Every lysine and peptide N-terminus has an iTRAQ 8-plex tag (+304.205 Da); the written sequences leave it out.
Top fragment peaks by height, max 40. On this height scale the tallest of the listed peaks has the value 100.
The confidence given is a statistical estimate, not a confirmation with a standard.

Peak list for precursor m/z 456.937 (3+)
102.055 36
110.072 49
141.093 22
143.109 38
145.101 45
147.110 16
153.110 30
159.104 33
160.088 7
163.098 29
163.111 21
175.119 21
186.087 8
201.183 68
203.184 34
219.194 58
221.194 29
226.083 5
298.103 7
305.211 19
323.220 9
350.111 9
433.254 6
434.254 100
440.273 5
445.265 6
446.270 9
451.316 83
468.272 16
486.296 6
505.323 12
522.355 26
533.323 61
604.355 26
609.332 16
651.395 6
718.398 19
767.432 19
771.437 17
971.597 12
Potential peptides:
1) EVANEAK (confidence 0.99)
Modified residues: only the fixed ones | Monoisotopic mass: 1367.7870 Da | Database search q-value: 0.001
Peak identities: {"451.316": "y1", "522.355": "y2", "651.395": "y3", "468.272": "y6 2+", "434.254": "b1", "533.323": "b2", "604.355": "b3", "718.398": "b4", "505.323": "a2", "102.055": "immonium E", "305.211": "tag ion"}

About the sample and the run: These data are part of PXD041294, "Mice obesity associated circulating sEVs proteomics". Sample details: organism: Mus musculus; strain: C57BL/6; material: circulating small extracellular vesicles from blood; extract: ultracentrifugation-purified small extracellular vesicles, tryptic peptides; diet: control diet and high fat diet samples mixed (iTRAQ). Proteins were digested with trypsin. The peptides were measured on Q Exactive.